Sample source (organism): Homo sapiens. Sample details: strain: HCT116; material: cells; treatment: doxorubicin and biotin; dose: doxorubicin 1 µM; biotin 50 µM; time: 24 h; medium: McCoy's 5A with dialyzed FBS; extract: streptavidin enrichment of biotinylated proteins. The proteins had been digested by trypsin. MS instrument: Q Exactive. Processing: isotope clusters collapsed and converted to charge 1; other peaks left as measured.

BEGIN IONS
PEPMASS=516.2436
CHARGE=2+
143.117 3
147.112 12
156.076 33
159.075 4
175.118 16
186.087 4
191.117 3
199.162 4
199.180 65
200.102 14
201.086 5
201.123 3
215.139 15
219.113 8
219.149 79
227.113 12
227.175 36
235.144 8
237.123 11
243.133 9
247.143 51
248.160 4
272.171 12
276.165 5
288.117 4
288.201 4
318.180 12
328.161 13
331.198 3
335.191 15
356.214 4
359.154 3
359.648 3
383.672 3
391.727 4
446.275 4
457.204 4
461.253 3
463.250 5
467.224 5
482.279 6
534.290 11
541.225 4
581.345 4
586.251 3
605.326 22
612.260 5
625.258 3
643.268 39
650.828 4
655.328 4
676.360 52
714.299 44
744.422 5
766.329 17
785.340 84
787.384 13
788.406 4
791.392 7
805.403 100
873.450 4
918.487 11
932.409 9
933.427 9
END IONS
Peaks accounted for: 156.076: y1+ | 200.102: internal-AAG | 219.149: a2+ | 227.113: y2+ | 247.143: b2+ | 318.180: b3+ | 328.161: y3+ | 457.204: y4+ | 586.251: y5+ | 625.258: y6-H2O+ | 643.268: y6+ | 714.299: y7+ | 785.340: y8+ | 932.409: y9+
Potential peptides:
1. VFAAGEETAH (confidence 99%)
Chemical formula: C45H66N12O16
Precursor error: +0.7 ppm
Cleavages seen: 9 of 9
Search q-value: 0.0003
Source protein: Replication factor C subunit 1 (RFC1, P35251)
Location: 855-864
Species: Homo sapiens
Measured neutral mass: 1030.473 Da
Cleavage: one end was not made by the enzyme
Residues the ladder does not order: none